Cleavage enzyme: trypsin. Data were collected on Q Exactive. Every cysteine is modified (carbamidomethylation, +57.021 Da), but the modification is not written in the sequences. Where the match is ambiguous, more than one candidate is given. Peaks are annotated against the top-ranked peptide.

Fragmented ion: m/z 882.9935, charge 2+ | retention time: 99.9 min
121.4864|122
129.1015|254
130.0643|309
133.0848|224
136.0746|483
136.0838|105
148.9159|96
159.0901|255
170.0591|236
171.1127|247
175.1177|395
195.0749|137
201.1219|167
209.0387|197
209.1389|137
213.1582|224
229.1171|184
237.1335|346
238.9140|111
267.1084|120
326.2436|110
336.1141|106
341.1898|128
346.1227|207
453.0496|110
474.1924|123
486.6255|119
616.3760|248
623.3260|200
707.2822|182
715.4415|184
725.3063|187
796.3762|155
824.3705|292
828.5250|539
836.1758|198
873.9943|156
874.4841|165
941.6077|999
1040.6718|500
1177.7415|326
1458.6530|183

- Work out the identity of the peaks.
  y1 = 175.1177, DL-CO internal = 201.1219, HV-CO internal = 209.1389, VI internal = 213.1582, DL internal = 229.1171, HV internal = 237.1335, EH internal = 267.1084, VIL internal = 326.2436, b3 = 346.1227, y5 = 616.3760, y6 = 715.4415, b6 = 725.3063, a7 = 796.3762, b7 = 824.3705, y7 = 828.5250, parent-NH3++ = 874.4841, y8 = 941.6077, y9 = 1040.6718, y10 = 1177.7415

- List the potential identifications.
  1. ETDLEHVILVLNTIR	0.99

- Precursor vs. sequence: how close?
  Calculation gives m/z 882.9964, hence an error of -3.2 ppm.

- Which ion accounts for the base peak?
  Identity of m/z 941.6077: y8 - the last 8 residues (ILVLNTIR), charge 1+.

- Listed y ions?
  y1, y5, y6, y7, y8, y9 and y10.